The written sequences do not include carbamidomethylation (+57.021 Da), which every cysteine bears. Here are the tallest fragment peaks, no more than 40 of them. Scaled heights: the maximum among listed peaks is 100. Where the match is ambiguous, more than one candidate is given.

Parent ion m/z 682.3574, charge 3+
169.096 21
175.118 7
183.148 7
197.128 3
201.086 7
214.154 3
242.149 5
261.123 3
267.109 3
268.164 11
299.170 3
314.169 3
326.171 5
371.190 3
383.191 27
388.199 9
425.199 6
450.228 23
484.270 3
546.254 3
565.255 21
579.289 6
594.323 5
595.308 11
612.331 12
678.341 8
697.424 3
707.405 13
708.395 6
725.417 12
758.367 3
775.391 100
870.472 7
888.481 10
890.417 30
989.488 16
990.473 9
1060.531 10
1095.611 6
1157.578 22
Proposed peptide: QLAELGIYPAVDPLDSTSR (99%)
Elemental formula: C90H145N23O31 | Precursor mass error: +1.3 ppm | Intensity explained: 92% | Cleavages seen: 12 of 18 | Observed mass: 2044.050 Da
Annotation: 775.391 y7; 890.417 y8; 383.191 internal-PAVD; 450.228 y4; 1157.578 y11; 169.096 internal-PA; 565.255 y5; 989.488 y9; 707.405 b7-H2O; 612.331 b6; 725.417 b7; 268.164 internal-PAV; 595.308 b6-NH3; 888.481 b8; 1060.531 y10; 388.199 y7^2; 678.341 y6; 175.118 y1; 870.472 b8-H2O; 201.086 internal-AE; 708.395 b7-NH3; 579.289 y11^2; 425.199 b4-NH3; 326.171 internal-DPL; 242.149 b2; 594.323 b6-H2O; 214.154 a2; 371.190 internal-AELG; 758.367 y7-NH3; 314.169 internal-LAE; 697.424 a7; 261.123 internal-YP

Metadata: The sample comes from Nitrospira marina Nb-295. The sample: strain: Nb-295; material: cells. The protein sample was treated with trypsin for digestion. Spectra were acquired on Q Exactive.